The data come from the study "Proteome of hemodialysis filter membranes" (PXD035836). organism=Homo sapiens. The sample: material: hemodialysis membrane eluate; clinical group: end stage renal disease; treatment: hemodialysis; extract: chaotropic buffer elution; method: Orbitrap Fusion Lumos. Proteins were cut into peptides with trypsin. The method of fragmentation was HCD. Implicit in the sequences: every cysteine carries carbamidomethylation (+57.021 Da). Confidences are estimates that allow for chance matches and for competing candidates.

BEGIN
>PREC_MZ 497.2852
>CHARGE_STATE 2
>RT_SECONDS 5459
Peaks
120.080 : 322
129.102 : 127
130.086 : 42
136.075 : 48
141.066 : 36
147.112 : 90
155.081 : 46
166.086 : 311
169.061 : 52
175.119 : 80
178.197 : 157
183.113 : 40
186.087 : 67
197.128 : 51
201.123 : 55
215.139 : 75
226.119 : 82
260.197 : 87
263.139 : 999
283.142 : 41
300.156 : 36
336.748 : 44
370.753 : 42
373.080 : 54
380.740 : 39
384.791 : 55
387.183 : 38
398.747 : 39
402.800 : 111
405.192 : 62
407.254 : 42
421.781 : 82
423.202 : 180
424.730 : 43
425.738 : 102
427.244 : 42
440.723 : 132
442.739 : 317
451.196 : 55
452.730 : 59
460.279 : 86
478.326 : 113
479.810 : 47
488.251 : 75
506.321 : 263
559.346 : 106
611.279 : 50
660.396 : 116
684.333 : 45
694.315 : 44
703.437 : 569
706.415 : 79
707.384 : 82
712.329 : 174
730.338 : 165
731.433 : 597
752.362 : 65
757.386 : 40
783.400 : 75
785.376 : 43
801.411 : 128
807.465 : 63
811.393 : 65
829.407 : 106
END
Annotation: 166.086 [y(1) +F], 263.139 [y(2) +P], 488.251 [y(5) +PGA], 407.254 [b(3) +RHL], 506.321 [b(4) +V], 660.396 [b(6) +PG], 731.433 [b(7) +A], 478.326 [a(4)], 703.437 [a(7)], 226.119 [internal-PGA], 120.080 [imm(F)]
Call: RHLVPGAPF
Certainty: 95%
Close rivals: none
Modifications: none | Explained intensity: 46% | Measured neutral mass: 992.556 Da | Termini: one end was not made by the enzyme